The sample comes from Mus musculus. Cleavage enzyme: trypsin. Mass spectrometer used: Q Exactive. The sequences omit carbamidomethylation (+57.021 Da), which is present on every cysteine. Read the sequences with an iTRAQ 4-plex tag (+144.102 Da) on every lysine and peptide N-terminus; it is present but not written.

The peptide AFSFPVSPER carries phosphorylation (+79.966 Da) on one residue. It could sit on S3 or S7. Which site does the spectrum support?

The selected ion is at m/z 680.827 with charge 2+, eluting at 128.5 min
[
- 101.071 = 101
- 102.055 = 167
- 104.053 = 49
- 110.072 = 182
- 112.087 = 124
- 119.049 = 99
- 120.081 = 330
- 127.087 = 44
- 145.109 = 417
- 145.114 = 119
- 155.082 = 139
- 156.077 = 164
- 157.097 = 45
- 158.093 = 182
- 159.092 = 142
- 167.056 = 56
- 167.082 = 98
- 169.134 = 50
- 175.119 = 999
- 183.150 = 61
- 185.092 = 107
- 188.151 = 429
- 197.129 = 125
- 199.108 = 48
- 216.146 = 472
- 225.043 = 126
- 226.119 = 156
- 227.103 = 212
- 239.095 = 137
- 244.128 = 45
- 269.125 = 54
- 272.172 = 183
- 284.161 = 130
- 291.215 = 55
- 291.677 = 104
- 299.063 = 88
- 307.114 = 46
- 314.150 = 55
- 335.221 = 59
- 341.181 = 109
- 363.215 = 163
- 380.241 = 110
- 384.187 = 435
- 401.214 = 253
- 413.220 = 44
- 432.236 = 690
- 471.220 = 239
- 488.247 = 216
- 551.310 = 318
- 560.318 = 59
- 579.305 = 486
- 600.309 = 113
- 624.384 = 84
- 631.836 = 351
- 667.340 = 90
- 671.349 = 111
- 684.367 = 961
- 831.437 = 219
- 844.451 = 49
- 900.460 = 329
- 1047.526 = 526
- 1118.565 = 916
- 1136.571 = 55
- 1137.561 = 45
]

Localized to S3: AFS(ph)FPVSPER. A fit to y4 at 488.247, y6 at 684.367 and y7 at 831.437 is obtained with S3 and not with S7.

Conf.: 99%
Ions assigned: y1 at 175.119; y3 at 401.214; y4 at 488.247; y6 at 684.367; y7 at 831.437; b1 at 216.146; b2 at 363.215; y1-NH3 at 158.093; y3-NH3 at 384.187; y4-NH3 at 471.220; y6-NH3 at 667.340; y8-H3PO4 at 900.460; y9-H3PO4 at 1047.526; b3-H3PO4 at 432.236; b4-H3PO4 at 579.305; a1 at 188.151; a2 at 335.221; precursor-H3PO4 2+ at 631.836; SP-CO internal at 157.097; SP-H2O internal at 167.082; PV-CO internal at 169.134; SP internal at 185.092; PV internal at 197.129; PE-CO internal at 199.108; PE internal at 227.103; PVS internal at 284.161; immonium E at 102.055; immonium R-NH3 at 112.087; immonium F at 120.081; whole tag at 145.109